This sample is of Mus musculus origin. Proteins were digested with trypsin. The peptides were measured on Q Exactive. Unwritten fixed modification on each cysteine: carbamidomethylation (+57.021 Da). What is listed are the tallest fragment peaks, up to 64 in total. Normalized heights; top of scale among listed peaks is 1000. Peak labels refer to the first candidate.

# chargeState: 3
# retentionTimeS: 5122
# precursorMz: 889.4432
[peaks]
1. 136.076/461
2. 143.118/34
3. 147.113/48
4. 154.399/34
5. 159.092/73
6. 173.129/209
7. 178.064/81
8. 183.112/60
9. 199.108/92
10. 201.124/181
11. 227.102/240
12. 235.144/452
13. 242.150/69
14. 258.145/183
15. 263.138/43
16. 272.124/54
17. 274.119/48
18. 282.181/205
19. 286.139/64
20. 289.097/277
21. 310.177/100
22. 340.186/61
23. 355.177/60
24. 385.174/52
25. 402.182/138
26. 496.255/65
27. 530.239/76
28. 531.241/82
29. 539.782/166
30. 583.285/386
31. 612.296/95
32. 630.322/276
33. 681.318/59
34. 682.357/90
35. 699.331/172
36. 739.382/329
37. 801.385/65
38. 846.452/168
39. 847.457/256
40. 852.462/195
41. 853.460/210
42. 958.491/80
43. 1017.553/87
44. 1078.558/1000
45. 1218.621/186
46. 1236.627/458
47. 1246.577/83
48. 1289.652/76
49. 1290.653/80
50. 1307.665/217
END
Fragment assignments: 147.113 is y1 +K, 310.177 is y2 +Y, 496.255 is y3 +W, 583.285 is y4 +S, 682.357 is y5 +V, 739.382 is y6 +G, 852.462 is y7 +I, 1078.558 is y9 +PE, 539.782 is y9 2+, 1236.627 is y11 +GT, 1307.665 is y12 +A, 201.124 is b2 +VT, 958.491 is b10, 1246.577 is b12 +CQ, 1218.621 is y11-H2O, 1289.652 is y12-H2O, 183.112 is b2-H2O, 282.181 is b3-H2O, 612.296 is b7-H2O, 699.331 is b8-H2O, 173.129 is a2, 199.108 is internal-TP, 227.102 is internal-PE, 242.150 is internal-LQ, 258.145 is internal-TVG, 272.124 is internal-VGD, 274.119 is internal-SW, 289.097 is internal-QC, 340.186 is internal-PEI, 385.174 is internal-GTPE, 402.182 is internal-LQC, 530.239 is internal-LQCQ, 136.076 is Y immonium, 159.092 is W immonium, 853.460 is y7 iso1, 1290.653 is y12-H2O iso1
Proposed peptide: VTVGDSASLQCQLAGTPEIGVSWYK (confidence 0.99)
PTMs: only the fixed ones
Elemental formula: C117H184N30O39S
Intensity explained: 79%
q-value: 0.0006
From protein: Titin (Ttn, A2ASS6)
Protein positions: 8860-8884
Observed mass: 2665.308 Da